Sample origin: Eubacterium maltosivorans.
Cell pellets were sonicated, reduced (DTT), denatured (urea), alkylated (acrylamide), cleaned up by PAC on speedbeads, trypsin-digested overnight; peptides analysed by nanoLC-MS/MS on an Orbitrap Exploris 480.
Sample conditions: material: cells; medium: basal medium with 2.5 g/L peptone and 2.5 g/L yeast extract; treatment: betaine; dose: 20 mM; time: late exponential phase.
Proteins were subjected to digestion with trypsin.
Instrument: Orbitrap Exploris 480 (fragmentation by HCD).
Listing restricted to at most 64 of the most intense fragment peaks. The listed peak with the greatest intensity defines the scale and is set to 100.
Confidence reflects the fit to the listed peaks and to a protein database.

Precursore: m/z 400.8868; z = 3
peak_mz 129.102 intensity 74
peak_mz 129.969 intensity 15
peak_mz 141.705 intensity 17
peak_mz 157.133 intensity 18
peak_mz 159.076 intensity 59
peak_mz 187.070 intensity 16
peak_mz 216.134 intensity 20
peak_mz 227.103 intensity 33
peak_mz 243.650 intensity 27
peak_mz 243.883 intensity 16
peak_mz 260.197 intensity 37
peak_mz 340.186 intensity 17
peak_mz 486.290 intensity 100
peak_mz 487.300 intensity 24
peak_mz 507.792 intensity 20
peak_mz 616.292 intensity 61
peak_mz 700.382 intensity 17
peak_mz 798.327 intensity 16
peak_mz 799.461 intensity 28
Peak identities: y(1)-H2O+ at 129.102, a(2)+ at 159.076, b(2)+ at 187.070, int(SK) at 216.134, int(PE) at 227.103, y(4)++ at 243.650, y(2)+ at 260.197, int(PEL) at 340.186, y(4)+ at 486.290, y(9)++ at 507.792, b(6)+ at 616.292, y(6)+ at 700.382, y(7)+ at 799.461
Candidate peptides:
#1 DASKVDVPELK (near certain, 99%)
Calculated monoisotopic mass: 1199.6398 Da | Precursor mass error: -1.0 ppm | Backbone bonds with an ion: 6 of 10 | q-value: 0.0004 | Protein match: Carbon monoxide dehydrogenase (cooS, A0A4P9CC47) | Position in protein: 391-401 | Protein's organism: Eubacterium maltosivorans